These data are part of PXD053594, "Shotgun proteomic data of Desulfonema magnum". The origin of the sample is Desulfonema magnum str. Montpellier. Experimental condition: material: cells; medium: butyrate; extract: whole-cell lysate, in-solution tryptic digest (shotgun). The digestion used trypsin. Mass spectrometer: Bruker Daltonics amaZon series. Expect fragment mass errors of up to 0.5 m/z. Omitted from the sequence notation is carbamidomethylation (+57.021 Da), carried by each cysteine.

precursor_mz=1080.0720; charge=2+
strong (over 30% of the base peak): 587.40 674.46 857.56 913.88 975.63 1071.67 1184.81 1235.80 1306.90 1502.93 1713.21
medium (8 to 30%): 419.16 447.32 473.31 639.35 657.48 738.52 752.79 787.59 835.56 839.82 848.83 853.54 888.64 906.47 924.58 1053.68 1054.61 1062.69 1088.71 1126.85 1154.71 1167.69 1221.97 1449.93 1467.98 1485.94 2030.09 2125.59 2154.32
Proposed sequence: EGFIPLPVAFISTISNQGIR [secure]
Mods: none
Chemical formula: C100H159N25O28
Explained intensity: 72%
Bond coverage: 13 of 19
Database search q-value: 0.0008
From protein: FMN-binding protein (dnm_057680, A0A975GQ59)
Taxon: Desulfonema magnum
Neutral mass: 2158.129 Da
Stretches of unproven order: G2-F3, P5-L6, P7-V8, Q17-R20
Ion assignments: 447.32: b4; 473.31: y4; 587.40: y5; 639.35: b6-H2O; 657.48: b6; 674.46: y6; 787.59: y7; 835.56: b8-H2O; 853.54: b8; 888.64: y8; 906.47: b9-H2O; 913.88: y17++; 924.58: b9; 975.63: y9; 1053.68: b10-H2O; 1054.61: b10-NH3; 1088.71: y10; 1184.81: b11; 1235.80: y11; 1306.90: y12; 1467.98: b14-H2O; 1485.94: b14; 1502.93: y14; 1713.21: y16; 2030.09: y19